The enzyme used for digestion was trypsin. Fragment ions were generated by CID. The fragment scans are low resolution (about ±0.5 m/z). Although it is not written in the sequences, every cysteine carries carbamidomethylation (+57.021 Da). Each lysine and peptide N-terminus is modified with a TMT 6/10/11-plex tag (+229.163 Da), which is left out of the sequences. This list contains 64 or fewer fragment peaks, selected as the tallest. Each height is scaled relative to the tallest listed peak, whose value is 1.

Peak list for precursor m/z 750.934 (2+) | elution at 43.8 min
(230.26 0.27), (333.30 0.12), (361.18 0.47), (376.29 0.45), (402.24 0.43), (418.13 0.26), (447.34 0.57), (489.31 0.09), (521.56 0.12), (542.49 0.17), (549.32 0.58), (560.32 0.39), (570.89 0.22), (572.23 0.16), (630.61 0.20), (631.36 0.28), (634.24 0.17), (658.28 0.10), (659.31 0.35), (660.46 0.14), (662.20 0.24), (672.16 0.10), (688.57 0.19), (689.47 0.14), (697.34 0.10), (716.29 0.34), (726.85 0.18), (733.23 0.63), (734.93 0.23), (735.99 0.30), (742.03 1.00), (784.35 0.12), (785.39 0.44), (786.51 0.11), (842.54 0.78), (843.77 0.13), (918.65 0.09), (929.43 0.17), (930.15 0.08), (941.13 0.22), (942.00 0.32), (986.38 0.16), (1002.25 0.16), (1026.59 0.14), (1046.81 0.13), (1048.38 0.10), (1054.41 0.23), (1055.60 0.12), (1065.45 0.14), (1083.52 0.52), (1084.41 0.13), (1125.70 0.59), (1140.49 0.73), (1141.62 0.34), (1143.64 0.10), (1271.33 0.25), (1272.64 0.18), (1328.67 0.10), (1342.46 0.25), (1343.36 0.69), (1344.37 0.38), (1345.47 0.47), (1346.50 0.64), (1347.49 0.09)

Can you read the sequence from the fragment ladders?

The neutral mass calculated from the precursor m/z 750.934 and charge 2+ is 1499.853 Da.

y series, C-terminal end first, starting from the mass of water plus a proton (19.018):
y1 376.29: +357.27 = K(+229.16)
y2 447.34: +71.05 = A
y3 560.32: +112.98 = L/I
y4 631.36: +71.04 = A
y6 785.39: +154.03 = a gap, perhaps G + P
y7 842.54: +57.15 = G
y8 929.43: +86.89 = S
y9 986.38: +56.95 = G
y10 1083.52: +97.14 = P
y11 1140.49: +56.97 = G
Gap from the last y ion to MH+: 360.37 = M with the terminal +229.16

b ladder, read from the N-terminal end, beginning with a proton (1.007):
b1 361.18: +360.17 = M with the terminal +229.16
b2 418.13: +56.95 = G
b4 572.23: +154.10 = a gap, perhaps G + P
b5 659.31: +87.08 = S
b6 716.29: +56.98 = G
b? 1054.41: +338.12 = an open gap
Gap from the last b ion to MH+ - H2O: 428.44 = a gap, perhaps A + K(+229.16)

Sequence with mass gaps: MGPGSG<gap 154.03>ALAK. L stands for leucine or isoleucine, which have the same mass.

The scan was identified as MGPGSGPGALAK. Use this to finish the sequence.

Gap 154.03 -> PG (154.074)
Its calculated mass is 1499.854 Da, and the precursor gives 1499.853.

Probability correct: 0.99
Annotated peaks: a_1 = 333.30 | b_1 = 361.18 | y_1 = 376.29 | b_2 = 418.13 | y_2 = 447.34 | y_10(2+) = 542.49 | y_3 = 560.32 | y_11(2+) = 570.89 | b_4 = 572.23 | y_4 = 631.36 | b_5 = 659.31 | b_5 13C = 660.46 | b_6 = 716.29 | p-H2O(2+) = 742.03 | y_6 = 785.39 | y_6 13C = 786.51 | y_7 = 842.54 | y_8 = 929.43 | y_9 = 986.38 | b_10 = 1054.41 | b_10 13C = 1055.60 | y_10 = 1083.52 | y_10 13C = 1084.41 | y_11 = 1140.49 | y_11 13C = 1141.62